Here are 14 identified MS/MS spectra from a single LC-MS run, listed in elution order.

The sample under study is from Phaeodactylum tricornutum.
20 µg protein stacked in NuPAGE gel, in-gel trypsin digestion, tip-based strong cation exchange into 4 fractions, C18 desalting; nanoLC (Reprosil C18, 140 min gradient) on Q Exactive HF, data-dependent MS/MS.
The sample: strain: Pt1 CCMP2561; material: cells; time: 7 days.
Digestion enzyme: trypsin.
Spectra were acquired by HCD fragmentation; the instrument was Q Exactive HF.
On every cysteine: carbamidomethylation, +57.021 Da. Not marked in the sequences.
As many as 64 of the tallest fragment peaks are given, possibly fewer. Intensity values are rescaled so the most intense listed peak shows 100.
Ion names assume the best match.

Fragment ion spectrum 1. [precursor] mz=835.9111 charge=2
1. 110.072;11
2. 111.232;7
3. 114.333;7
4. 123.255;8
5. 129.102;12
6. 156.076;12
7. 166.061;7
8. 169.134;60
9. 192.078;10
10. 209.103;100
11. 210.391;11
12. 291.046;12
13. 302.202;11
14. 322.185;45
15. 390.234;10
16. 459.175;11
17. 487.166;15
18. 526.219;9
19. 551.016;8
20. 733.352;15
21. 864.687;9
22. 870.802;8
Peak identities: 110.072 imm. H | 129.102 y1-H2O+ | 209.103 b2+ | 322.185 b3+ | 390.234 y4+ | 733.352 y8+
ID: AHIM(+15.99)EIQVNGGDTAAK - probable, 90%

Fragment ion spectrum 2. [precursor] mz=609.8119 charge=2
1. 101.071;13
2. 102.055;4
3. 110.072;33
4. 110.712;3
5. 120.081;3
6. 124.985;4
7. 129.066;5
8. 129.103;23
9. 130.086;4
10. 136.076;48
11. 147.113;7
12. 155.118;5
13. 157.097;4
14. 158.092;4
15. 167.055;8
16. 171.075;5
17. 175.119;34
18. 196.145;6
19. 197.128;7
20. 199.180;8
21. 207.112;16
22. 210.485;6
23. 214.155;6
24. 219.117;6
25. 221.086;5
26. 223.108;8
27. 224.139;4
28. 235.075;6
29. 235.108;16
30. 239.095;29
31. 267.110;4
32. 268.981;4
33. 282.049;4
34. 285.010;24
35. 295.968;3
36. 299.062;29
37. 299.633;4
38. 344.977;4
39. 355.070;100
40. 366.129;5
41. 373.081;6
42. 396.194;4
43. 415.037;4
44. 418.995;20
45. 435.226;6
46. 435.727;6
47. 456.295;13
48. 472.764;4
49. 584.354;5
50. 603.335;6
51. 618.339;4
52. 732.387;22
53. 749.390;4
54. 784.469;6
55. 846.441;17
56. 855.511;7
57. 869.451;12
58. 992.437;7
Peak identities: 101.071 imm. Q | 102.055 imm. E | 158.092 y1-NH3+ | 171.075 b2-CH4SO+ | 175.119 y1+ | 235.075 b2+ | 456.295 y4+ | 584.354 y5+ | 784.469 y7+ | 855.511 y8+
ID: M(+15.99)SEASIQPALR - probable, 90%

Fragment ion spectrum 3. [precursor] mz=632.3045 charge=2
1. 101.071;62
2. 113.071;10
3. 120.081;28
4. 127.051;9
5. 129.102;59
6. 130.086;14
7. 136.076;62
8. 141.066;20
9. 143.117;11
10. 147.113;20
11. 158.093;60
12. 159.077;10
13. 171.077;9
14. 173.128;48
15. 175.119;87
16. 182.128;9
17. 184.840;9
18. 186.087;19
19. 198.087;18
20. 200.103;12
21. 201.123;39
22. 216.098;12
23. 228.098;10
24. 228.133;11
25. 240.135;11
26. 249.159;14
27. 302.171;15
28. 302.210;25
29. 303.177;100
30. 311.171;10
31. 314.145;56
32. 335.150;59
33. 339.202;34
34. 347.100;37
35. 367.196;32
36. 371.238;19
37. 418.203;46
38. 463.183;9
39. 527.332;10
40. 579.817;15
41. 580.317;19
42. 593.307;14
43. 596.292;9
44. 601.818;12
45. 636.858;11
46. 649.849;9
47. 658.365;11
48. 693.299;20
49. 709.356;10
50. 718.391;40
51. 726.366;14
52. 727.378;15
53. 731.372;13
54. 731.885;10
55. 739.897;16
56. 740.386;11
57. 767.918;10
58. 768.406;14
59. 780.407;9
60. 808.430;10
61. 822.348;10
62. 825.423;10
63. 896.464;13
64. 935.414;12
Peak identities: 101.071 a1+ | 158.093 y1-NH3+ | 175.119 y1+ | 198.087 b2-H2O+ | 216.098 b2+ | 311.171 b3-H2O+ | 335.150 y2+ | 693.299 y6+ | 822.348 y7+
ID: QSIIEGSVDCR - confident, 99%

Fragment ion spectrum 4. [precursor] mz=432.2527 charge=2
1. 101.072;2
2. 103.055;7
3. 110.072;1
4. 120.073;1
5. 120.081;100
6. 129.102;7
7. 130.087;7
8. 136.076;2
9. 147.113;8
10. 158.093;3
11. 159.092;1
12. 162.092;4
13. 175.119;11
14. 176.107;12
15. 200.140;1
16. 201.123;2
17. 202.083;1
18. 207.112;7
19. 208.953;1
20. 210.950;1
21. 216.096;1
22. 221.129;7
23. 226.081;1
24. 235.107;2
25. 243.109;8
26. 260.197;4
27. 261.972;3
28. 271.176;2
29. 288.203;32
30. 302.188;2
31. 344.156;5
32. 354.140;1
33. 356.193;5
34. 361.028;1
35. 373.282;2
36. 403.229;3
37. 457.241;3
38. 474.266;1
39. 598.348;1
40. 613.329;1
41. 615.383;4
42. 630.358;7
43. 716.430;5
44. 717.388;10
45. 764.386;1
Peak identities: 101.072 imm. Q | 120.081 imm. F | 129.102 y1-H2O+ | 130.087 y1-NH3+ | 147.113 y1+ | 216.096 int(TN) | 221.129 a2+ | 243.109 int(NQ) | 260.197 y2+ | 344.156 int(TNQ) | 356.193 int(NQL) | 373.282 y3+ | 457.241 int(TNQL) | 615.383 y5+ | 716.430 y6+ | 717.388 b6+
ID: FTNQLLK - confident, 98%

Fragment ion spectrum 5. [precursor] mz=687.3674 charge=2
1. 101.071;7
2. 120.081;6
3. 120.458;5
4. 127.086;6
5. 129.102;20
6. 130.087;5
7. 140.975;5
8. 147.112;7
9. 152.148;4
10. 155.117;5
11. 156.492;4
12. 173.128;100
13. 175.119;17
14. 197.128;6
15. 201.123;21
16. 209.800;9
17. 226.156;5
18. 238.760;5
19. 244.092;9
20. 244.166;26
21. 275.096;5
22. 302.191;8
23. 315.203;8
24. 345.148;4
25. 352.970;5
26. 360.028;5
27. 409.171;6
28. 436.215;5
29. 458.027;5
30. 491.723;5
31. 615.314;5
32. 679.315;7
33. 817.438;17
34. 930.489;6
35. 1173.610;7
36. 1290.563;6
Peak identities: 129.102 y1-H2O+ | 130.087 y1-NH3+ | 147.112 y1+ | 173.128 a2+ | 201.123 b2+ | 226.156 y2-H2O+ | 244.092 int(GGE) | 244.166 y2+ | 315.203 y3+ | 817.438 y9+ | 1173.610 y13+
ID: TVGGEIGSASSLAPK - probable, 90%

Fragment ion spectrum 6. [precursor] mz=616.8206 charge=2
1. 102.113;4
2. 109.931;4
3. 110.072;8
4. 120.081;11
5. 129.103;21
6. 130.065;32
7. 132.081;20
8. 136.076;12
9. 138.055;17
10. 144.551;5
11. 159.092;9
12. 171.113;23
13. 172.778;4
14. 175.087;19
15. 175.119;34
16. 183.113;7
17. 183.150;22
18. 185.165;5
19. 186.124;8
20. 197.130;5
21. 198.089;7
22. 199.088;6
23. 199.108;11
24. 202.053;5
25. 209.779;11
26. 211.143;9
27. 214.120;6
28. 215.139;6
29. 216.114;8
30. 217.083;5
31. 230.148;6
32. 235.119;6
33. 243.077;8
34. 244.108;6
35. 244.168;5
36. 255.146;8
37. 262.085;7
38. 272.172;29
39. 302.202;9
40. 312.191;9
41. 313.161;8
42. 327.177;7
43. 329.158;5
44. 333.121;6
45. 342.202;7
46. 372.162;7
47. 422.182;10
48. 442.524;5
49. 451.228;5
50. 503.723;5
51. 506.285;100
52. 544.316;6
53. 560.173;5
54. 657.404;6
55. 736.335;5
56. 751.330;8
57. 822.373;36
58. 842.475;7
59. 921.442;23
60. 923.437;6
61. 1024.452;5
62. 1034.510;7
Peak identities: 171.113 a2+ | 175.119 y1+ | 199.108 b2+ | 312.191 b3+ | 422.182 y3+ | 751.330 y6+ | 822.373 y7+ | 921.442 y8+ | 1034.510 y9+
ID: TPIVALTDSCR - confident, 99%

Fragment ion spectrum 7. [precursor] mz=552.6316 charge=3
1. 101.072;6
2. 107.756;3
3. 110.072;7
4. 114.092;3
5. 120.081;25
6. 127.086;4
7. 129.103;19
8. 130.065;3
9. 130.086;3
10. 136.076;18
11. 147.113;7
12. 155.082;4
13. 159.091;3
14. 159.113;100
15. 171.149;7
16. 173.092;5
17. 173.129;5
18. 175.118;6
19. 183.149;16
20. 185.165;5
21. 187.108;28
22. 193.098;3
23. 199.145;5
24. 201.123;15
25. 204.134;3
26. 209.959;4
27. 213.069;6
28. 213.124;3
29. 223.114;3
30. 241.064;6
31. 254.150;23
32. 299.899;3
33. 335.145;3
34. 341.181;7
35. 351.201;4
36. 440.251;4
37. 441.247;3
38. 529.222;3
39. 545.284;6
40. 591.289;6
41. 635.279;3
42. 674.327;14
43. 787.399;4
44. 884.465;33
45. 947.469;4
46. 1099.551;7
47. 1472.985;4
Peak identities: 101.072 imm. Q | 110.072 imm. H | 120.081 imm. F | 129.103 y1-H2O+ | 130.086 y1-NH3+ | 147.113 y1+ | 155.082 int(AT-H2O) | 159.113 a2+ | 171.149 int(VV-CO) | 173.092 int(AT) | 173.129 int(TV-CO) | 187.108 b2+ | 199.145 int(VV) | 201.123 int(TV) | 341.181 b4-H2O+ | 440.251 b5-H2O+ | 545.284 y5+ | 591.289 int(PIEGGH) | 674.327 y6+ | 884.465 y8+ | 1099.551 y10+
ID: SVATVVSQPIEGGHFK - probable, 90%

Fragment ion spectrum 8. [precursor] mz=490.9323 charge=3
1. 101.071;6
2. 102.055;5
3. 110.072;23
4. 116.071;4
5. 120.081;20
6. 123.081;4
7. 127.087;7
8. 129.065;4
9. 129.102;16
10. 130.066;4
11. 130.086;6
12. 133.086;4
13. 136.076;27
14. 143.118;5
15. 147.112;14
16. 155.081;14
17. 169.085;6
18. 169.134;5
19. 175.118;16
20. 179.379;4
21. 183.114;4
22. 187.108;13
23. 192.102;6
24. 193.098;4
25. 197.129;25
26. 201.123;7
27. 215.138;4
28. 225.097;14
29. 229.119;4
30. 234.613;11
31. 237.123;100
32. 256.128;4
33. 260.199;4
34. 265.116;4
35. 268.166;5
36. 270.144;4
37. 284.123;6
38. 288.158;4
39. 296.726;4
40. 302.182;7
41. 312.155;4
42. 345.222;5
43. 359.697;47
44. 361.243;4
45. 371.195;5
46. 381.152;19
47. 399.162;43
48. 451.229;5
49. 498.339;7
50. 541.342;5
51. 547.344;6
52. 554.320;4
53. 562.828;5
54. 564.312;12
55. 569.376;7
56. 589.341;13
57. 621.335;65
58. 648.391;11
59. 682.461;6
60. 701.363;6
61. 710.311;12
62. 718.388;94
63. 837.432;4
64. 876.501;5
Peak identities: 110.072 imm. H | 129.102 y1-H2O+ | 130.086 y1-NH3+ | 147.112 y1+ | 225.097 b2+ | 260.199 y2+ | 361.243 y3+ | 381.152 b4-H2O+ | 399.162 b4+ | 547.344 y5+ | 648.391 y6+ | 710.311 b7+ | 876.501 y8+
ID: HSSSPVDLTSVTLK - confident, 99%

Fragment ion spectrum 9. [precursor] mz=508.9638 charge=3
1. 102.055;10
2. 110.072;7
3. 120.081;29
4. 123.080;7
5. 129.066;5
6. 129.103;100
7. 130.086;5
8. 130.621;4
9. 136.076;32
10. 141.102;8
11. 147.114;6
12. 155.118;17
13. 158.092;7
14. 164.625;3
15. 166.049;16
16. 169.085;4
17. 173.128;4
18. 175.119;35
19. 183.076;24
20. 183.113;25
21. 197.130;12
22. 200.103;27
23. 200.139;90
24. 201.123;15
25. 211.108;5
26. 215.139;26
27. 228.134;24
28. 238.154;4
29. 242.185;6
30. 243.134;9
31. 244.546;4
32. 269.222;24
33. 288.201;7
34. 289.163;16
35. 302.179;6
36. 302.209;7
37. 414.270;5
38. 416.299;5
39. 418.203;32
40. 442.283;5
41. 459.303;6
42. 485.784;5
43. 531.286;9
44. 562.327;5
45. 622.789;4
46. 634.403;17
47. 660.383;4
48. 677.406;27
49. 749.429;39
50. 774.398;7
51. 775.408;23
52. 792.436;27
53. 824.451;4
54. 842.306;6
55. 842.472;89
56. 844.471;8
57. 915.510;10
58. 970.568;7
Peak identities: 102.055 imm. E | 158.092 y1-NH3+ | 175.119 y1+ | 183.076 b2-NH3+ | 200.103 b2+ | 289.163 y3+ | 418.203 y4+ | 485.784 y9++ | 531.286 y5+ | 824.451 y8-H2O+ | 842.472 y8+ | 970.568 y9+
ID: AQELLKPTLLEGGR - confident, 99%

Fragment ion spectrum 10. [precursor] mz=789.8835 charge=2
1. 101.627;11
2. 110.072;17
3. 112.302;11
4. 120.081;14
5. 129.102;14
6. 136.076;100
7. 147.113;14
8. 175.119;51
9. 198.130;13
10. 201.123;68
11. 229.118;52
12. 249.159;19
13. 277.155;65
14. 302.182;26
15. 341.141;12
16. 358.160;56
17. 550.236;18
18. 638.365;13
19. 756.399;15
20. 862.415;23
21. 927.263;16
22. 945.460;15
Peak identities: 175.119 y1+ | 201.123 a2+ | 229.118 b2+ | 358.160 b3+ | 550.236 y4+ | 862.415 y7+ | 945.460 y8-CH4SO+
ID: DIELVM(+15.99)AQINCTR - probable, 90%

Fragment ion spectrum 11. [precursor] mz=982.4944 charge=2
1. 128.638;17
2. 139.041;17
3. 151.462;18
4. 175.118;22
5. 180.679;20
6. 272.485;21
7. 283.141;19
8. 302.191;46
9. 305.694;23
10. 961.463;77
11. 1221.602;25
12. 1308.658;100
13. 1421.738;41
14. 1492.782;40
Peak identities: 175.118 y1+ | 961.463 y9+ | 1221.602 y11+ | 1308.658 y12+ | 1421.738 y13+ | 1492.782 y14+
ID: AGNTGAALSFINESNSGVVR - probable, 90%

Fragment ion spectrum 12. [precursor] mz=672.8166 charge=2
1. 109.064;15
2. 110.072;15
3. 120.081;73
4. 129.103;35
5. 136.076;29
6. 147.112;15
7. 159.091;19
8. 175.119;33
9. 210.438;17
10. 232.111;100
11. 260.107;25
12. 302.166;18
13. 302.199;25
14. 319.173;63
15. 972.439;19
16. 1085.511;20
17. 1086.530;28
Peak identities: 120.081 imm. F | 136.076 imm. Y | 175.119 y1+ | 232.111 a2+ | 260.107 b2+ | 319.173 y3+ | 972.439 y8+ | 1085.511 y9+
ID: CVIEYVFDGSR - probable, 90%

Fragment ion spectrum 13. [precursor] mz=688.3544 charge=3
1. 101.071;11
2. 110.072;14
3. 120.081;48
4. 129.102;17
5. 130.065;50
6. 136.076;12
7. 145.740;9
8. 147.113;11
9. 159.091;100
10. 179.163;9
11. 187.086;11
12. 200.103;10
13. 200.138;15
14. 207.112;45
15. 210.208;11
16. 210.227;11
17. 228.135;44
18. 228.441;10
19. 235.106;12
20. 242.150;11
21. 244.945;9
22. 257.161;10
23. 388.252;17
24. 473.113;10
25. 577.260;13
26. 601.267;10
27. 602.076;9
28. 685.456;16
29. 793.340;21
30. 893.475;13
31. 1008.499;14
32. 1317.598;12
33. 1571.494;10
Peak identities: 101.071 imm. Q | 129.102 y1-H2O+ | 147.113 y1+ | 159.091 imm. W | 257.161 y2-H2O+ | 388.252 y3+ | 577.260 b5+ | 685.456 y6+ | 793.340 b7+
ID: KM(+15.99)EATTDWAAQELAILQK - probable, 90%

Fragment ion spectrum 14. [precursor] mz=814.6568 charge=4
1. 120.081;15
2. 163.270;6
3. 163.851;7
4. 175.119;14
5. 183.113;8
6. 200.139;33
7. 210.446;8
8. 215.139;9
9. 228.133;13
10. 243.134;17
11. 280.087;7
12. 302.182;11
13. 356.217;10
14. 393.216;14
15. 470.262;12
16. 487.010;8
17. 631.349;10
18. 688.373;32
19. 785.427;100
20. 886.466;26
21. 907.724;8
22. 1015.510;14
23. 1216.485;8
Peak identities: 120.081 imm. F | 175.119 y1+ | 200.139 a2+ | 215.139 int(IE-CO) | 228.133 b2+ | 243.134 int(IE) | 356.217 int(IEL) | 393.216 y8++ | 470.262 b4+ | 631.349 y6+ | 688.373 y7+ | 785.427 y8+ | 886.466 y9+ | 1015.510 y10+
ID: QVIELYTEDGM(+15.99)DRPFFAVIETPGSGNVVR - probable, 90%